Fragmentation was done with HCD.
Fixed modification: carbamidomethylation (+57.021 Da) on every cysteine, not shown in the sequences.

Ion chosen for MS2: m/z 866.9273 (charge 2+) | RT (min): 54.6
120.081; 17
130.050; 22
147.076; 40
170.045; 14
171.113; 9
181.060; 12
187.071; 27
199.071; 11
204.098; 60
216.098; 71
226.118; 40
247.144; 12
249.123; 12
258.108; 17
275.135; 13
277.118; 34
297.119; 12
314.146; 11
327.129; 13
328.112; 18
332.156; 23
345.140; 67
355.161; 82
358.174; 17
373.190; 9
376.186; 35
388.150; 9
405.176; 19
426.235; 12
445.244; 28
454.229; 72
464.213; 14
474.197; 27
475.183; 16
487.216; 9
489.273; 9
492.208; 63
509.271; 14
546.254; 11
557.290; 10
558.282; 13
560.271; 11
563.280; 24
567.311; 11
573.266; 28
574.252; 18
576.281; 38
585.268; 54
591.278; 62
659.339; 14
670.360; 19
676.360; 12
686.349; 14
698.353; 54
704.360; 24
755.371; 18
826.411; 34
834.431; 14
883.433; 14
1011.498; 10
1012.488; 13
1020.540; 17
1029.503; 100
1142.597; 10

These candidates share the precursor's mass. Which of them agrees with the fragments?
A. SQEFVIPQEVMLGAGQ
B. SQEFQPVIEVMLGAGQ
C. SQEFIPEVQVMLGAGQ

Select A (SQEFVIPQEVMLGAGQ).

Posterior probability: 0.99
Ion assignments:
| m/z | ion |
|---|---|
| 147.076 | y1 |
| 204.098 | y2 |
| 275.135 | y3 |
| 332.156 | y4 |
| 445.244 | y5 |
| 576.281 | y6 |
| 1029.503 | y10 |
| 1142.597 | y11 |
| 216.098 | b2 |
| 345.140 | b3 |
| 492.208 | b4 |
| 591.278 | b5 |
| 704.360 | b6 |
| 130.050 | y1-NH3 |
| 187.071 | y2-NH3 |
| 258.108 | y3-NH3 |
| 314.146 | y4-H2O |
| 1011.498 | y10-H2O |
| 199.071 | b2-NH3 |
| 327.129 | b3-H2O |
| 328.112 | b3-NH3 |
| 474.197 | b4-H2O |
| 475.183 | b4-NH3 |
| 573.266 | b5-H2O |
| 574.252 | b5-NH3 |
| 686.349 | b6-H2O |
| 464.213 | a4 |
| 563.280 | a5 |
| 171.113 | internal LG |
| 226.118 | internal PQ |
| 247.144 | internal FV |
| 249.123 | internal EF-CO |
| 277.118 | internal EF |
| 355.161 | internal PQE |
| 358.174 | internal EFV-H2O |
| 373.190 | internal MLGA |
| 376.186 | internal EFV |
| 405.176 | internal QEF |
| 454.229 | internal PQEV |
| 489.273 | internal EFVI |
| 585.268 | internal PQEVM |
| 698.353 | internal PQEVML |
| 120.081 | imm F |